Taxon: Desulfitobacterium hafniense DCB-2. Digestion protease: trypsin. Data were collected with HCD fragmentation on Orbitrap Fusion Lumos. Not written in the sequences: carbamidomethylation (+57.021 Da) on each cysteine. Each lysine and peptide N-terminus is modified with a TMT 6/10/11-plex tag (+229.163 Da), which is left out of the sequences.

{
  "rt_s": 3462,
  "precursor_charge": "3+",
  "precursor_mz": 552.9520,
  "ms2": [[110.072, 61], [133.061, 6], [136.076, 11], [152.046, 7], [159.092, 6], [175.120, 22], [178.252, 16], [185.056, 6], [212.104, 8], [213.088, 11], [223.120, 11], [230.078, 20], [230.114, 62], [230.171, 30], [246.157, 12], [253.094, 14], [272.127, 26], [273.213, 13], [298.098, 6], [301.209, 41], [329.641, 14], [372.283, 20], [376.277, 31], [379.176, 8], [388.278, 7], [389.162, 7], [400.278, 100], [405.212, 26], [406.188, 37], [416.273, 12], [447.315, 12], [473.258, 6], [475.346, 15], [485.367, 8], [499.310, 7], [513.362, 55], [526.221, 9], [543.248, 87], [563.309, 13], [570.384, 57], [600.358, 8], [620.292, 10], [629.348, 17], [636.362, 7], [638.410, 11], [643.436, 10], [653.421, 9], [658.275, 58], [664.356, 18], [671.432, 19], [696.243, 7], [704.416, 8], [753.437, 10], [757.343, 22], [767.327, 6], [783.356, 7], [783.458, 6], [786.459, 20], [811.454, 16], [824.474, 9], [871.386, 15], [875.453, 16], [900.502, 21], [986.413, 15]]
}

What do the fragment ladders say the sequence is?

Neutral mass 1655.834 Da (precursor m/z 552.9520, 3+).

From the C-terminus, the y series, with water plus one proton (19.018) as its origin:
y1 175.120: +156.102 = R
y2 246.157: +71.037 = A
y3 406.188: +160.031 = C(+57.02)
y4 543.248: +137.060 = H
y5 658.275: +115.027 = D
y6 757.343: +99.068 = V
y7 871.386: +114.043 = N
y8 986.413: +115.027 = a gap consistent with D
From the end of the y ladder to the whole peptide (MH+): 670.43 = a stretch of undetermined residues

The b ions, taken from the N-terminus, build up from a proton (1.007):
b1 301.209: +300.202 = A with the terminal +229.16
b2 400.278: +99.069 = V
b3 513.362: +113.084 = L/I
b4 570.384: +57.022 = G
b5 671.432: +101.048 = T
b6 786.459: +115.027 = a gap consistent with D
b7 900.502: +114.043 = N

The steps fix AVLGT(115.027 Da)NVDHCAR, where a mass stands for residues that they leave open. Leu and Ile weigh the same, so both are written L.

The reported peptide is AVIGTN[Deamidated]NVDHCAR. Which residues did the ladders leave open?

Gap 115.027 -> N[Deamidated] (115.027)
The peptide's calculated mass is 1655.825 Da.

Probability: 0.98
Labelled peaks: 110.072 -> imm. H, 175.120 -> y1, 230.078 -> internal-N[Deamidated]N, 230.171 -> whole tag, 246.157 -> y2, 253.094 -> internal-DH, 272.127 -> y4++, 273.213 -> a1, 298.098 -> internal-HC, 301.209 -> b1, 329.641 -> y5++, 372.283 -> a2, 379.176 -> y6++, 389.162 -> y3-NH3, 400.278 -> b2, 406.188 -> y3, 485.367 -> a3, 513.362 -> b3, 526.221 -> y4-NH3, 543.248 -> y4, 570.384 -> b4, 643.436 -> a5, 653.421 -> b5-H2O, 658.275 -> y5, 671.432 -> b5, 757.343 -> y6, 786.459 -> b6, 871.386 -> y7, 900.502 -> b7, 986.413 -> y8